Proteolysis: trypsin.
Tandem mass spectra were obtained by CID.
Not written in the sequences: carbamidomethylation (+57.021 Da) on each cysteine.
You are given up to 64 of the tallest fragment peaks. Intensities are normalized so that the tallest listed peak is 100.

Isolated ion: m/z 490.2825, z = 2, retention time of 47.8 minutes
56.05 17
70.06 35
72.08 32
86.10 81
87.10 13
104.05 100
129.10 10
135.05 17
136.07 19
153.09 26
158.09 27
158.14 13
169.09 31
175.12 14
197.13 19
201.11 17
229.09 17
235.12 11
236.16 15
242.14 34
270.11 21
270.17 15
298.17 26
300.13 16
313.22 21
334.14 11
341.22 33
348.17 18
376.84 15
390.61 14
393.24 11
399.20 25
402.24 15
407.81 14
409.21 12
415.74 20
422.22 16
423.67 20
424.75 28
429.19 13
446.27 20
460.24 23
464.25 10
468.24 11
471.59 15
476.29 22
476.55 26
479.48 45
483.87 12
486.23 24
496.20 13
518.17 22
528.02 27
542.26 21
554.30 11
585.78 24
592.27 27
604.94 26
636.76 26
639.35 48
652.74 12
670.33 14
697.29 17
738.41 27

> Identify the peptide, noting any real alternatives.
AGIVYSITR
Posterior probability: 98%

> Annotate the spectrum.
175.12 = y1; 476.29 = y4; 639.35 = y5; 341.22 = b4; 158.09 = y1-17; 72.08 = Imm-V; 86.10 = Imm-L/I; 87.10 = Imm-L/I+i

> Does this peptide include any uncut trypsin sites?
Missed cleavages: none.

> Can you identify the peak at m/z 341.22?
Peak at m/z 341.22, assigned b4: the first 4 residues (AGIV), charge 1+.

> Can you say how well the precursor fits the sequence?
The calculated m/z is 490.2822, so the error is +0.6 ppm.

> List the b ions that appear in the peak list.
b4.